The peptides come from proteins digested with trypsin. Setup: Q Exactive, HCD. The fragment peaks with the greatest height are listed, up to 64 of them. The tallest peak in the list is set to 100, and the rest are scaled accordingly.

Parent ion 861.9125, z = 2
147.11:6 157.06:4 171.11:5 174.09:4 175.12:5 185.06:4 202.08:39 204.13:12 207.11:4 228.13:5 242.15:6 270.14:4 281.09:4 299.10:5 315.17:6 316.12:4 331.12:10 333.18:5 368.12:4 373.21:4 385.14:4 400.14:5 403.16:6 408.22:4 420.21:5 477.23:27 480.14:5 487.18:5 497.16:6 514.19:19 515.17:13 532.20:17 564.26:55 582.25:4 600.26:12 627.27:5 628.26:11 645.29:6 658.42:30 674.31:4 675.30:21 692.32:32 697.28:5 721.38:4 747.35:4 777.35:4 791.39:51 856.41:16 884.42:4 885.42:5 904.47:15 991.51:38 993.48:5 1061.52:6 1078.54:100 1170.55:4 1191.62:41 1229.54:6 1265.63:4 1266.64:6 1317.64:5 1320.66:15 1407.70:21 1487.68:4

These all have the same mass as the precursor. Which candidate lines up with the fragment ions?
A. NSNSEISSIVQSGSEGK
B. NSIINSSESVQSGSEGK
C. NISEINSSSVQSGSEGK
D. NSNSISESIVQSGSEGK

NSNSEISSIVQSGSEGK, candidate A. Matched b and y ions: 19 for A, 10 for B, 10 for C and 15 for D.

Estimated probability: 0.99
Fragment assignments: 1078.54: y11, 564.26: y6, 791.39: y8, 1191.62: y12, 202.08: b2, 991.51: y10, 692.32: y7, 477.23: y5, 675.30: y7-NH3, 1407.70: y14, 514.19: b5-H2O, 532.20: b5, 1320.66: y13, 904.47: y9, 515.17: b5-NH3, 204.13: y2, 628.26: b6-NH3, 331.12: int NSE, 403.16: b4, 1061.52: y11-NH3, 147.11: y1, 315.17: y3-H2O, 645.29: b6, 228.13: int VQ, 627.27: b6-H2O, 333.18: y3, 299.10: b3-NH3, 420.21: y4, 174.09: a2, 674.31: y7-H2O, 385.14: b4-H2O, 316.12: b3, 185.06: b2-NH3